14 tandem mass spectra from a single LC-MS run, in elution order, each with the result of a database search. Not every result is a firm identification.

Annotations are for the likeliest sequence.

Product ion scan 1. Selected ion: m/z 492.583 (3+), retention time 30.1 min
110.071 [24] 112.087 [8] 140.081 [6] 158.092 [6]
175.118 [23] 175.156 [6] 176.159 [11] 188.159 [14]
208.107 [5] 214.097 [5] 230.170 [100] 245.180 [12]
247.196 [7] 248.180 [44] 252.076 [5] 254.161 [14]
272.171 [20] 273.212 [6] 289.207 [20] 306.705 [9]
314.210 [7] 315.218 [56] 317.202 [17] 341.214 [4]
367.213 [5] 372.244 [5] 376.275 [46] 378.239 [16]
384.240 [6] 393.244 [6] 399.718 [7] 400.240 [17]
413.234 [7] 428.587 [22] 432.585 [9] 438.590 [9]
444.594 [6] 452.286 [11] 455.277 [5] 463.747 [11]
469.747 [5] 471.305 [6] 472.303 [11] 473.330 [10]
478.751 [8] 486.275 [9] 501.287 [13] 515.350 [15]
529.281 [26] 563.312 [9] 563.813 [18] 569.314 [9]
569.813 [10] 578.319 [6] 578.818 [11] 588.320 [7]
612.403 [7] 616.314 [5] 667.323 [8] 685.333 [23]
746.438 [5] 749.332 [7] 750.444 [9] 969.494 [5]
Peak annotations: 376.28 = y1, 315.22 = y3++, 317.20 = b1, 515.35 = y2-NH3, 612.40 = y3-NH3, 306.71 = y3-NH3++, 393.24 = y5-H3PO4++, 400.24 = b2-CH4SO, 529.28 = b3-CH4SO, 616.31 = b4-CH4SO, 749.33 = b5-H3PO4, 289.21 = a1, 112.09 = R-NH3 immonium, 230.17 = intact tag
Interpretation: (tmt)-SM(ox)ESS(ph)PRK(tmt)
Chance of being right: 0.85
Lower-ranked matches: (tmt)-SM(ox)ES(ph)SPRK(tmt) 0.10
Modifications: a TMT 6/10/11-plex tag on the N-terminus, oxidation on M2, phosphorylation on S5 and a TMT 6/10/11-plex tag on K8
Theoretical neutral mass: 1474.7257 Da
Intensity explained: 39%
Bonds covered: 3 of 7
Source protein: Lysine-rich nucleolar protein 1 (KNOP1, Q1ED39)
Position in protein: 234-241
Measured neutral mass: 1474.727 Da

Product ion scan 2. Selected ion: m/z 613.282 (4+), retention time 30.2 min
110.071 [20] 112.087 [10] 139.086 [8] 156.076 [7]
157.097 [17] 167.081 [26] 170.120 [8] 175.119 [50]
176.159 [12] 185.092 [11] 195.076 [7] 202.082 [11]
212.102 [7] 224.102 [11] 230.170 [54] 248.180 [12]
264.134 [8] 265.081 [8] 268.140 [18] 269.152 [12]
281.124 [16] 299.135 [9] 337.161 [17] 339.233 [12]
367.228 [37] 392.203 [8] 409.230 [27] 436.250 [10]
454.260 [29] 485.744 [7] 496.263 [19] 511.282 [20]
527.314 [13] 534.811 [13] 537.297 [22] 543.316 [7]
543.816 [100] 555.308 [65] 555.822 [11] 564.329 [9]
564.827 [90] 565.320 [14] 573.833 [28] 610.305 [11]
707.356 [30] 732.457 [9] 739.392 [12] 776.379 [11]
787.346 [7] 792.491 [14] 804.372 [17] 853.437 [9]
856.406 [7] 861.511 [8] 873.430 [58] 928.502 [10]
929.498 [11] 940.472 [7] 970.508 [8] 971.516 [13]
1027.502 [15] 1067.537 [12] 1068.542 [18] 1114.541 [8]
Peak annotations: 175.12 = y1, 409.23 = y3, 496.26 = y4, 610.31 = y5, 707.36 = y6, 367.23 = b1, 454.26 = b2, 555.31 = b3, 739.39 = b5, 853.44 = b6, 940.47 = b7, 1027.50 = b8, 392.20 = y3-NH3, 776.38 = y7-H3PO4, 873.43 = y8-H3PO4, 485.74 = y9-H3PO4++, 1114.54 = y11-H3PO4, 436.25 = b2-H2O, 537.30 = b3-H2O, 269.15 = b3-H2O++, 339.23 = a1, 527.31 = a3, 157.10 = int(PS-CO), 167.08 = int(PS-H2O), 185.09 = int(PS), 202.08 = int(SN), 212.10 = int(NP), 281.12 = int(PSN-H2O), 299.14 = int(PSN), 110.07 = H immonium, 112.09 = R-NH3 immonium, 230.17 = intact tag
Interpretation: (tmt)-HSTPSNSSNPSGPPS(ph)PNSPHR
Chance of being right: 0.99
Lower-ranked matches: none
Modifications: a TMT 6/10/11-plex tag on the N-terminus and phosphorylation on S15
Theoretical neutral mass: 2449.0975 Da
Intensity explained: 55%
Bonds covered: 12 of 20
Source protein: Serine/threonine-protein kinase MRCK beta (CDC42BPB, Q9Y5S2)
Position in protein: 1676-1696
Measured neutral mass: 2449.099 Da

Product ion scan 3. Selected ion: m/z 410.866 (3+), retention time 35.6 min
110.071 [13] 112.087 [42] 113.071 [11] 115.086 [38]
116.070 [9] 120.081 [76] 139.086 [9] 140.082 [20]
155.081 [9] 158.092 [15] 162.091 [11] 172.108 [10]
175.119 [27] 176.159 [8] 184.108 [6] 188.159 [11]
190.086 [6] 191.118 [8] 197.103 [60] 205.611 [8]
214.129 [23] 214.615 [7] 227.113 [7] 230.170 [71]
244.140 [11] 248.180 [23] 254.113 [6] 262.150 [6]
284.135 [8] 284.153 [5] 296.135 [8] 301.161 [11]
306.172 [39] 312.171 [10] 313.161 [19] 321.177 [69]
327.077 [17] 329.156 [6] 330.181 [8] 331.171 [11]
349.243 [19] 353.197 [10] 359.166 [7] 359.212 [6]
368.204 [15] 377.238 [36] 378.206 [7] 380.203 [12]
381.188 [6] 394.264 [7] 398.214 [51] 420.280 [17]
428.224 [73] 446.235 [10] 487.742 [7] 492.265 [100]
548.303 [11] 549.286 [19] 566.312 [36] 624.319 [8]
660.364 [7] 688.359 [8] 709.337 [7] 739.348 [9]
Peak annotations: 175.12 = y1, 262.15 = y2, 377.24 = b1, 492.27 = b2, 549.29 = b3, 353.20 = b4++, 158.09 = y1-NH3, 244.14 = y2-H2O, 331.17 = y3-H3PO4, 428.22 = y4-H3PO4, 214.62 = y4-H3PO4++, 321.18 = y6-H3PO4++, 688.36 = b4-NH3, 349.24 = a1, 378.21 = parent-H3PO4+++, 329.16 = int(DGR), 112.09 = R-NH3 immonium, 120.08 = F immonium, 230.17 = intact tag
Interpretation: (tmt)-FDGRPS(ph)SR
Chance of being right: 0.60
Lower-ranked matches: (tmt)-FDGRPSS(ph)R 0.35
Source protein: Kin of IRRE-like protein 1 (KIRREL1, Q96J84)
Position in protein: 633-640
Measured neutral mass: 1229.576 Da

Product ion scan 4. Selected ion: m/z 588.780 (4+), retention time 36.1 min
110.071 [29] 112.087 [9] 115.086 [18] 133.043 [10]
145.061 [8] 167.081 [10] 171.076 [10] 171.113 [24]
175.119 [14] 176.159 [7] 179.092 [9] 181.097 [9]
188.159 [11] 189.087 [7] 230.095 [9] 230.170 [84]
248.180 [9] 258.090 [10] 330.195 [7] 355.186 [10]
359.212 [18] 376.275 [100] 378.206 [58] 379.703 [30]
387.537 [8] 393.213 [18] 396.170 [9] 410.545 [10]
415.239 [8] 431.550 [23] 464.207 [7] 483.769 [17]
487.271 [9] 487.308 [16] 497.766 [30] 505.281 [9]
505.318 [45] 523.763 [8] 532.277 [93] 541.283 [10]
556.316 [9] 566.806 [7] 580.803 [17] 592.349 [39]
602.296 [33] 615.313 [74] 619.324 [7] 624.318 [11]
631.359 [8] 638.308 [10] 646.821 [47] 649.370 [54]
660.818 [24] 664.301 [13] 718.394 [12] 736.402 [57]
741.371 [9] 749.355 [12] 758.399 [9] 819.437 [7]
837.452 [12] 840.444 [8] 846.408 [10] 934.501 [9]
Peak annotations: 376.28 = y1, 505.32 = y2, 592.35 = y3, 649.37 = y4, 736.40 = y5, 837.45 = y6, 934.50 = y7, 359.21 = b1, 487.27 = b2, 602.30 = b3, 758.40 = b4, 379.70 = b4++, 497.77 = b6++, 487.31 = y2-H2O, 631.36 = y4-H2O, 718.39 = y5-H2O, 819.44 = y6-H2O, 741.37 = b4-NH3, 840.44 = b5-NH3, 532.28 = b7-H3PO4++, 580.80 = b8-H3PO4++, 660.82 = b9-H3PO4++, 145.06 = int(SG), 171.08 = int(TS-H2O), 189.09 = int(TS), 230.10 = int(PC(cam)-CO), 258.09 = int(PC(cam)), 110.07 = H immonium, 112.09 = R-NH3 immonium, 133.04 = C(cam) immonium, 230.17 = intact tag
Interpretation: (tmt)-EQDRVHS(ph)PC(cam)PTSGSEK(tmt)
Chance of being right: 0.99
Lower-ranked matches: none
Modifications: a TMT 6/10/11-plex tag on the N-terminus, phosphorylation on S7, carbamidomethylation on C9 and a TMT 6/10/11-plex tag on K16
Theoretical neutral mass: 2351.0983 Da
Intensity explained: 62%
Bonds covered: 12 of 15
Source protein: RNA-binding region-containing protein 3 (RNPC3, Q96LT9)
Position in protein: 102-117
Measured neutral mass: 2351.091 Da

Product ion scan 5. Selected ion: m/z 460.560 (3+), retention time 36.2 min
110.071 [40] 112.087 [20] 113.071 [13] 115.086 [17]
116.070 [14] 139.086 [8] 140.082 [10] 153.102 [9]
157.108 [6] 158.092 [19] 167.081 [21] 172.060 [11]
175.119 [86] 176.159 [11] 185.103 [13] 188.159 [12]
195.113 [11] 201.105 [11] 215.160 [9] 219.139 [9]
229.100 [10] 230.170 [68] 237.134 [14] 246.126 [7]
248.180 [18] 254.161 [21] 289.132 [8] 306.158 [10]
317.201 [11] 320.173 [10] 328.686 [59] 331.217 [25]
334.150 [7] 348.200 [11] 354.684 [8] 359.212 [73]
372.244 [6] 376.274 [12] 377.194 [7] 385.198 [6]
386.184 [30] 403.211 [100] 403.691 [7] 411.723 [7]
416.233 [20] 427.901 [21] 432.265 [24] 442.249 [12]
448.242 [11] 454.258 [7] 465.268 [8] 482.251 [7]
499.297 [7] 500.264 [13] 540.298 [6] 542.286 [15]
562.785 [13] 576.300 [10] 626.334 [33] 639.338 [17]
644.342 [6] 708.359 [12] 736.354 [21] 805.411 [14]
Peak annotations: 175.12 = y1, 306.16 = y2, 403.21 = y3, 328.69 = y5++, 359.21 = b1, 157.11 = y1-H2O, 158.09 = y1-NH3, 289.13 = y2-NH3, 385.20 = y3-H2O, 386.18 = y3-NH3, 542.29 = y4-NH3, 639.34 = y5-NH3, 320.17 = y5-NH3++, 411.72 = y7-H3PO4++, 442.25 = b2-H2O, 626.33 = b4-H3PO4, 331.22 = a1, 432.27 = a2, 427.90 = parent-H3PO4+++, 201.11 = int(PM-CO), 229.10 = int(PM), 254.16 = int(PR), 482.25 = int(PRPM), 112.09 = R-NH3 immonium, 230.17 = intact tag
Interpretation: (tmt)-ETPS(ph)PRPMR
Chance of being right: 0.95
Lower-ranked matches: none
Modifications: a TMT 6/10/11-plex tag on the N-terminus and phosphorylation on S4
Theoretical neutral mass: 1378.6631 Da
Intensity explained: 60%
Bonds covered: 5 of 8
Source protein: Serine/arginine repetitive matrix protein 2 (SRRM2, Q9UQ35)
Position in protein: 2737-2745
Measured neutral mass: 1378.658 Da

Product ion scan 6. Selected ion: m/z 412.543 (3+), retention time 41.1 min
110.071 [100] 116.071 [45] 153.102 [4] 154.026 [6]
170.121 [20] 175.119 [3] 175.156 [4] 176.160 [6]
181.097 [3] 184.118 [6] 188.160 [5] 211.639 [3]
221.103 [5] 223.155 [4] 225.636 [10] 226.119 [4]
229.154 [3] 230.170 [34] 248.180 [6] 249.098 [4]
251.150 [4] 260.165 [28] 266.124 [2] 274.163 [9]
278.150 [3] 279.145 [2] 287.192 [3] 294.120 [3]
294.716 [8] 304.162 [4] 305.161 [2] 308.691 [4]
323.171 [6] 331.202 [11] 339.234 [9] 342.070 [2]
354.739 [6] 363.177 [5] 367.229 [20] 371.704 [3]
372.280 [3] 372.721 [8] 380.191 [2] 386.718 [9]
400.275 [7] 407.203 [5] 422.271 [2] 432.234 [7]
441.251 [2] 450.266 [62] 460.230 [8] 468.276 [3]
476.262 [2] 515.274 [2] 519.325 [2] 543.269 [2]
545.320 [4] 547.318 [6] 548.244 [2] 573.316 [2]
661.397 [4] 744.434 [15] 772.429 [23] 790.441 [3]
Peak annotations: -
Interpretation: not identified
Measured neutral mass: 1234.607 Da

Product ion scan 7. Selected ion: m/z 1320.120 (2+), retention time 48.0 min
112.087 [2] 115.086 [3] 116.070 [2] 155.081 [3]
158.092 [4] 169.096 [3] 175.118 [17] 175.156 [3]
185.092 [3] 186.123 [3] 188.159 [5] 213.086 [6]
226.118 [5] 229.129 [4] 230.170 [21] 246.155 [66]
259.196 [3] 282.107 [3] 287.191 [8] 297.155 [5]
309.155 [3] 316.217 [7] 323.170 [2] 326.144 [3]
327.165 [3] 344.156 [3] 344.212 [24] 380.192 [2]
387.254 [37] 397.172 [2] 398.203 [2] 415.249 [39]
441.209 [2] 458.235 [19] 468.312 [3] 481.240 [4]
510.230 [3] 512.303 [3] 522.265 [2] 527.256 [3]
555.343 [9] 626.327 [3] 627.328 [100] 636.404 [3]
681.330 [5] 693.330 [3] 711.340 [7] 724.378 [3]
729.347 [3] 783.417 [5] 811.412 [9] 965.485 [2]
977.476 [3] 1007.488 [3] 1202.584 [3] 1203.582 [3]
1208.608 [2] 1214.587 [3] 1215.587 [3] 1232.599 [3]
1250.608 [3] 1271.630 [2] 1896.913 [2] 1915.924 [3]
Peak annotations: 175.12 = y1, 246.16 = y2, 458.24 = y4, 729.35 = y7, 1250.61 = y13, 287.19 = b1, 344.21 = b2, 415.25 = b3, 512.30 = b4, 627.33 = b5, 724.38 = b6, 811.41 = b7, 965.49 = b9, 1208.61 = b12, 158.09 = y1-NH3, 229.13 = y2-NH3, 344.16 = y3-NH3, 441.21 = y4-NH3, 527.26 = y5-H2O, 711.34 = y7-H2O, 1007.49 = y10-H2O, 1232.60 = y13-H2O, 259.20 = a1, 316.22 = a2, 387.25 = a3, 783.42 = a7, 155.08 = int(PG), 169.10 = int(AP), 185.09 = int(PS), 213.09 = int(PD), 226.12 = int(QP), 297.16 = int(PAQ), 323.17 = int(PGAP), 327.17 = int(PGAT), 397.17 = int(PDPS), 398.20 = int(PGATA), 481.24 = int(PAQPS), 522.27 = int(PGAPAQ), 112.09 = R-NH3 immonium, 230.17 = intact tag
Interpretation: (tmt)-GGAPDPSPGATAT(ph)PGAPAQPSSPDAR
Chance of being right: 0.60
Lower-ranked matches: (tmt)-GGAPDPSPGATATPGAPAQPSS(ph)PDAR 0.35
Source protein: Zinc finger and BTB domain-containing protein 7A (ZBTB7A, O95365)
Position in protein: 505-530
Measured neutral mass: 2638.225 Da

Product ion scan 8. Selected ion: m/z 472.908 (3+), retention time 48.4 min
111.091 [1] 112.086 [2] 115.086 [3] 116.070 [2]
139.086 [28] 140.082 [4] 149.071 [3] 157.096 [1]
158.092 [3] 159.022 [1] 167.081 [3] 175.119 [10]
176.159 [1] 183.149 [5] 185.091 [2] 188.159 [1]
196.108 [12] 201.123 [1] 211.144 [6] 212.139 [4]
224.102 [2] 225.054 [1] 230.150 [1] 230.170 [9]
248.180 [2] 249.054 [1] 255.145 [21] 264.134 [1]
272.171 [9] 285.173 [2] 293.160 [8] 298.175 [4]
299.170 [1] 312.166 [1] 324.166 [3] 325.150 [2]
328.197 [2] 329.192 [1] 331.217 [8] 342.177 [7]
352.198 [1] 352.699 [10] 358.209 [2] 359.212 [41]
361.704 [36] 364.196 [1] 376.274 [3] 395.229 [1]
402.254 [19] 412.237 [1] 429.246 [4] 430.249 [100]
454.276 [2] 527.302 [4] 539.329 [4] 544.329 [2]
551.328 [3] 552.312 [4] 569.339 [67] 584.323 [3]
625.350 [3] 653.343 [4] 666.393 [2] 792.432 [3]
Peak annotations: 175.12 = y1, 272.17 = y2, 569.34 = y5, 285.17 = y5++, 666.39 = y6, 359.21 = b1, 430.25 = b2, 527.30 = b3, 584.32 = b4, 158.09 = y1-NH3, 255.15 = y2-NH3, 342.18 = y3-NH3, 454.28 = y4-H2O, 551.33 = y5-H2O, 552.31 = y5-NH3, 792.43 = y8-H3PO4, 412.24 = b2-H2O, 653.34 = b5-H3PO4, 331.22 = a1, 402.25 = a2, 157.10 = int(SP-CO), 167.08 = int(SP-H2O), 183.15 = int(PL-CO), 185.09 = int(SP), 201.12 = int(LS), 211.14 = int(PL), 298.18 = int(PLS), 395.23 = int(PPLS), 112.09 = R-NH3 immonium, 230.17 = intact tag
Interpretation: (tmt)-EAPGS(ph)PPLSPR
Chance of being right: 0.99
Lower-ranked matches: none
Modifications: a TMT 6/10/11-plex tag on the N-terminus and phosphorylation on S5
Theoretical neutral mass: 1415.7013 Da
Intensity explained: 69%
Bonds covered: 8 of 10
Source protein: B-cell CLL/lymphoma 9-like protein (BCL9L, Q86UU0)
Position in protein: 17-27
Measured neutral mass: 1415.702 Da

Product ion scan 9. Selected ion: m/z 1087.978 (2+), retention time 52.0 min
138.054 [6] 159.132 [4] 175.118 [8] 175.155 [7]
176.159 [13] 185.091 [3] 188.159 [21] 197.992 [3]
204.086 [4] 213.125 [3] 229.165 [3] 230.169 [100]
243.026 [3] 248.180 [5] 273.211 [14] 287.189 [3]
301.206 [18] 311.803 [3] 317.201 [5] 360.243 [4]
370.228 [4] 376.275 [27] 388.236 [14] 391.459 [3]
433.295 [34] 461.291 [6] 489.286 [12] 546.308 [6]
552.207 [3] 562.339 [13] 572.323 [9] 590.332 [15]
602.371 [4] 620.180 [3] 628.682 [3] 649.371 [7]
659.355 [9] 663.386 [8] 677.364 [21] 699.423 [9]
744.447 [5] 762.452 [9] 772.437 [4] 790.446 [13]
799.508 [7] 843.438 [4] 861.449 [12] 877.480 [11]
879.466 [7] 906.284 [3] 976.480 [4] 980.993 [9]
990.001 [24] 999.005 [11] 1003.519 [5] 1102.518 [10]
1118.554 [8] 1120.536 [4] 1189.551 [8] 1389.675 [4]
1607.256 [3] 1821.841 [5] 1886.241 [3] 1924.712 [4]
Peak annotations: 376.28 = y1, 433.30 = y2, 562.34 = y3, 663.39 = y4, 301.21 = b1, 388.24 = b2, 489.29 = b3, 590.33 = b4, 677.36 = b5, 790.45 = b6, 877.48 = b7, 861.45 = y6-H3PO4, 976.48 = y7-H3PO4, 370.23 = b2-H2O, 572.32 = b4-H2O, 659.36 = b5-H2O, 772.44 = b6-H2O, 1003.52 = b9-H3PO4, 1118.55 = b10-H3PO4, 273.21 = a1, 360.24 = a2, 461.29 = a3, 649.37 = a5, 762.45 = a6, 230.17 = intact tag
Interpretation: (tmt)-ASTTSLSGS(ph)DS(ph)ETEGK(tmt)
Chance of being right: 0.75
Lower-ranked matches: (tmt)-ASTTSLS(ph)GSDS(ph)ETEGK(tmt) 0.20
Source protein: Cap-specific mRNA (nucleoside-2'-O-)-methyltransferase 1 (CMTR1, Q8N1G2)
Position in protein: 45-60
Measured neutral mass: 2173.941 Da

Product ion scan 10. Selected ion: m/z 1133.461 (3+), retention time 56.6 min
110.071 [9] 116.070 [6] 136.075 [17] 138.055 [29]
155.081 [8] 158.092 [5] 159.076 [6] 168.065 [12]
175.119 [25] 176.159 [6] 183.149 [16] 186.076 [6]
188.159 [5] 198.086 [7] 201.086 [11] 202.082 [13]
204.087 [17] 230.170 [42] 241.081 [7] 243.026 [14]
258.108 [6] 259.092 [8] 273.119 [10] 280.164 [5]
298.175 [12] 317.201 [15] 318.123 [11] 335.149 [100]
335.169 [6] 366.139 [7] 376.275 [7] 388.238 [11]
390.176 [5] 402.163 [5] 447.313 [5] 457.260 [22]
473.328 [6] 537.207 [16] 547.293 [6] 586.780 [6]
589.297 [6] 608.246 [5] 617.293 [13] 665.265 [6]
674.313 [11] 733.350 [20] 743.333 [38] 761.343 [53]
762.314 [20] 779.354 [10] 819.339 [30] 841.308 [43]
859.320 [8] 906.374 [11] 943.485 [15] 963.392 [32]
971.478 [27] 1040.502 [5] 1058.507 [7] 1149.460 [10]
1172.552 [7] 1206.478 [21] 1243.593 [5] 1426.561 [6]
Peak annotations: 175.12 = y1, 335.15 = y2, 537.21 = y4, 608.25 = y5, 665.27 = y6, 762.31 = y7, 819.34 = y8, 906.37 = y9, 963.39 = y10, 1149.46 = y12, 1206.48 = y13, 1426.56 = y15, 317.20 = b1, 388.24 = b2, 859.32 = b6, 158.09 = y1-NH3, 318.12 = y2-NH3, 457.26 = b3-H3PO4, 617.29 = b4-H3PO4, 674.31 = b5-H3PO4, 761.34 = b6-H3PO4, 841.31 = b6-H2O, 971.48 = b8-H3PO4, 1058.51 = b9-H3PO4, 1172.55 = b11-H3PO4, 1243.59 = b12-H3PO4, 155.08 = int(GP), 159.08 = int(AS), 201.09 = int(AE), 202.08 = int(SGG), 241.08 = int(EE-H2O), 258.11 = int(GAE), 259.09 = int(EE), 273.12 = int(SGGA), 280.16 = int(SPL-H2O), 298.18 = int(SPL), 136.08 = Y immonium, 230.17 = intact tag
Interpretation: (tmt)-SAS(ph)C(cam)GSPLSGGAEEASGGTGYGGEGSGPGASDC(cam)R
Chance of being right: 0.98
Lower-ranked matches: none
Modifications: a TMT 6/10/11-plex tag on the N-terminus, phosphorylation on S3, carbamidomethylation on C4 and carbamidomethylation on C33
Theoretical neutral mass: 3397.3663 Da
Intensity explained: 71%
Bonds covered: 15 of 33
Source protein: Ral guanine nucleotide dissociation stimulator-like 2 (RGL2, O15211)
Position in protein: 617-650
Measured neutral mass: 3397.361 Da

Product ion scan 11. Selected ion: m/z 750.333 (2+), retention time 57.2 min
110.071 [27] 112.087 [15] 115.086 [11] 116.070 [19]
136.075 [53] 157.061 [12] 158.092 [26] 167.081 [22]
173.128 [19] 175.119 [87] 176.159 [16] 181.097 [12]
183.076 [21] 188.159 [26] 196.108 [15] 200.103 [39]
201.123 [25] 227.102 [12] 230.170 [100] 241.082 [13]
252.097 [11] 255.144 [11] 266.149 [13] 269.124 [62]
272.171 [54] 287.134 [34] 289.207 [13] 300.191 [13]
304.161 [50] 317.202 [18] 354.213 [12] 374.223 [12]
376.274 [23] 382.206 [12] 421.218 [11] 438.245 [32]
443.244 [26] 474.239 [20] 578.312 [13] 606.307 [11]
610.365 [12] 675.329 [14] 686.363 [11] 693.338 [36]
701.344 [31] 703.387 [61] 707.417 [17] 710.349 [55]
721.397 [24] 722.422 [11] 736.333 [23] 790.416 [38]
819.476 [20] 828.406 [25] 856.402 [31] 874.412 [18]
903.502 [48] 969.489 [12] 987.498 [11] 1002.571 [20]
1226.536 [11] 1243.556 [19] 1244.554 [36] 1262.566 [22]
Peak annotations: 175.12 = y1, 304.16 = y2, 317.20 = b1, 374.22 = b2, 158.09 = y1-NH3, 287.13 = y2-NH3, 443.24 = b3-H3PO4, 606.31 = b4-H3PO4, 693.34 = b5-H3PO4, 856.40 = b6-H3PO4, 969.49 = b7-H3PO4, 289.21 = a1, 701.34 = parent-H3PO4++, 112.09 = R-NH3 immonium, 136.08 = Y immonium, 230.17 = intact tag
Interpretation: (tmt)-SGS(ph)YSYLEER
Chance of being right: 0.70
Lower-ranked matches: (tmt)-SGSYS(ph)YLEER 0.25
Source protein: Protein phosphatase 1 regulatory subunit 12A (PPP1R12A, O14974)
Position in protein: 908-917
Measured neutral mass: 1498.651 Da

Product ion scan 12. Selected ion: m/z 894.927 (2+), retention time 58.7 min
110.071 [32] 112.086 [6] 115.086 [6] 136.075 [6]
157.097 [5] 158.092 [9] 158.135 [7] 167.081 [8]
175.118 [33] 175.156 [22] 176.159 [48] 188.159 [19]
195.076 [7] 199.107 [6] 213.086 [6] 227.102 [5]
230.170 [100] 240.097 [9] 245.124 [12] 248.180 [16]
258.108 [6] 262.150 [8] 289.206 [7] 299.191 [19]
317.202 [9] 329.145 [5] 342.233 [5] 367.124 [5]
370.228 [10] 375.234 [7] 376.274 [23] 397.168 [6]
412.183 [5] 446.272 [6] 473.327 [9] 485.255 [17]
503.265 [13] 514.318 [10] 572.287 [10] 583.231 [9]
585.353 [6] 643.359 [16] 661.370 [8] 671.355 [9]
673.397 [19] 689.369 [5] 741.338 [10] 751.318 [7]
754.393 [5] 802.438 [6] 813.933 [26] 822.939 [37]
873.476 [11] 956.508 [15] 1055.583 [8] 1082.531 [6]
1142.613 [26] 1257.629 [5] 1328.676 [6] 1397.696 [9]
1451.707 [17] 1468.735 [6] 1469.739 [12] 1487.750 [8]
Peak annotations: 175.12 = y1, 262.15 = y2, 375.23 = y3, 446.27 = y4, 673.40 = y6, 802.44 = y7, 873.48 = y8, 397.17 = b1, 583.23 = b3, 158.09 = y1-NH3, 245.12 = y2-NH3, 956.51 = y9-CH4SO, 1055.58 = y10-CH4SO, 1142.61 = y11-CH4SO, 1328.68 = y13-CH4SO, 370.23 = b2-H3PO4, 485.26 = b3-H3PO4, 572.29 = b4-H3PO4, 671.36 = b5-H3PO4, 751.32 = b5-H2O, 329.15 = int(AEQ), 112.09 = R-NH3 immonium, 230.17 = intact tag
Interpretation: (tmt)-S(ph)ADSVM(ox)AEQVALSR
Chance of being right: 0.98
Lower-ranked matches: none
Modifications: a TMT 6/10/11-plex tag on the N-terminus, phosphorylation on S1 and oxidation on M6
Theoretical neutral mass: 1787.8328 Da
Intensity explained: 41%
Bonds covered: 9 of 13
Source protein: Isoform 3 of Glucose-6-phosphate 1-dehydrogenase (G6PD, P11413-3)
Position in protein: 26-39
Measured neutral mass: 1787.839 Da

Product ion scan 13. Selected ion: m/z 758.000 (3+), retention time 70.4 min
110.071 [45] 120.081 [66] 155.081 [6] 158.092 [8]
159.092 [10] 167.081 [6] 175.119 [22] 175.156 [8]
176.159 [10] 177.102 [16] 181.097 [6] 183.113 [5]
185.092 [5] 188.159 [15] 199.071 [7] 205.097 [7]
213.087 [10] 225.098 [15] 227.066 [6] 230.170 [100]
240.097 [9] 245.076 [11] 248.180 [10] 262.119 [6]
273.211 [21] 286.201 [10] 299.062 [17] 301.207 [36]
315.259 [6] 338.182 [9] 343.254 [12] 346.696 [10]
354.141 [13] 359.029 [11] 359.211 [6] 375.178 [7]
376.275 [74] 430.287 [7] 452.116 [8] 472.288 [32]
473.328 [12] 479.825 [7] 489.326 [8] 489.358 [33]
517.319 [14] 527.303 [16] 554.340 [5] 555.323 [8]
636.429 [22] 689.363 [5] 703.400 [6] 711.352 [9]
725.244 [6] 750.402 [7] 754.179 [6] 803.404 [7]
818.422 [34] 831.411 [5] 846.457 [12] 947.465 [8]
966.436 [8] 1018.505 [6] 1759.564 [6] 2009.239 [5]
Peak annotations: -
Interpretation: not identified
Measured neutral mass: 2270.978 Da

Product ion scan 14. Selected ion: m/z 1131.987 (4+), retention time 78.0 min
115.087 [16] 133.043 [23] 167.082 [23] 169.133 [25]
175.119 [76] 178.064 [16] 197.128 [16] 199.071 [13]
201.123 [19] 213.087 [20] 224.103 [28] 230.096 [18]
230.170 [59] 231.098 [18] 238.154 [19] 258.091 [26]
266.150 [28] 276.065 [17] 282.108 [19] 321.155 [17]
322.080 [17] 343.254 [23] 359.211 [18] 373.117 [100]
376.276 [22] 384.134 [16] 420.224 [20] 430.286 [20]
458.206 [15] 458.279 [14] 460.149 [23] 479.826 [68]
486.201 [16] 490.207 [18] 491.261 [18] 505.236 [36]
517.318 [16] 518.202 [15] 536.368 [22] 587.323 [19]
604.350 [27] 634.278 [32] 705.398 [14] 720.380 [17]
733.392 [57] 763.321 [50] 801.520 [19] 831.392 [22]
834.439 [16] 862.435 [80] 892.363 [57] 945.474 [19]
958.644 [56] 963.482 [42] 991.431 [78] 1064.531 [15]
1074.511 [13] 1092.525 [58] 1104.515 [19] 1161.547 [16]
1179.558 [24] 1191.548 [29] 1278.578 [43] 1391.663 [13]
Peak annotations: 175.12 = y1, 505.24 = y4, 634.28 = y5, 763.32 = y6, 892.36 = y7, 991.43 = y8, 1104.52 = y9, 1191.55 = y10, 1278.58 = y11, 1391.66 = y12, 343.25 = b1, 430.29 = b2, 517.32 = b3, 604.35 = b4, 733.39 = b5, 862.44 = b6, 963.48 = b7, 1092.53 = b8, 1179.56 = b9, 945.47 = b7-H2O, 1074.51 = b8-H2O, 1161.55 = b9-H2O, 705.40 = a5, 834.44 = a6, 1064.53 = a8, 169.13 = int(PV-CO), 197.13 = int(PV), 201.12 = int(LS), 213.09 = int(ET-H2O), 230.10 = int(C(cam)P-CO), 231.10 = int(ET), 258.09 = int(C(cam)P), 276.07 = int(C(cam)D), 322.08 = int(PGS(ph)), 373.12 = int(PC(cam)D), 460.15 = int(SPC(cam)D), 486.20 = int(PC(cam)DL), 518.20 = int(PGS(ph)PV), 133.04 = C(cam) immonium, 230.17 = intact tag
Interpretation: (tmt)-LSSSEETESTQC(cam)C(cam)PGS(ph)PVAQTESPC(cam)DLSSIVEEENTDR
Chance of being right: 0.40
Lower-ranked matches: (tmt)-LSSSEETESTQC(cam)C(cam)PGSPVAQTES(ph)PC(cam)DLSSIVEEENTDR 0.40; (tmt)-LSSSEETEST(ph)QC(cam)C(cam)PGSPVAQTESPC(cam)DLSSIVEEENTDR 0.10; (tmt)-LSSSEETESTQC(cam)C(cam)PGSPVAQT(ph)ESPC(cam)DLSSIVEEENTDR 0.05
Source protein: A-kinase anchor protein 13 (AKAP13, Q12802)
Position in protein: 330-367
Measured neutral mass: 4523.919 Da

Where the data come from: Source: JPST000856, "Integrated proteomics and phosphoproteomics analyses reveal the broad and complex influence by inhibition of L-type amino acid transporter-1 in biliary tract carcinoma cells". Organism(s): Homo sapiens. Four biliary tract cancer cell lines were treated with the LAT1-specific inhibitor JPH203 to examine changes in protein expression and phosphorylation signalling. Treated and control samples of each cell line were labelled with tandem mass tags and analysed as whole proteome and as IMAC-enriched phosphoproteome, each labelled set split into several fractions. Sample conditions: strain: KKU-100; material: biliary tract cancer cells; extract: IMAC phosphopeptide enrichment. Cleavage enzyme: trypsin. The instrument was Q Exactive.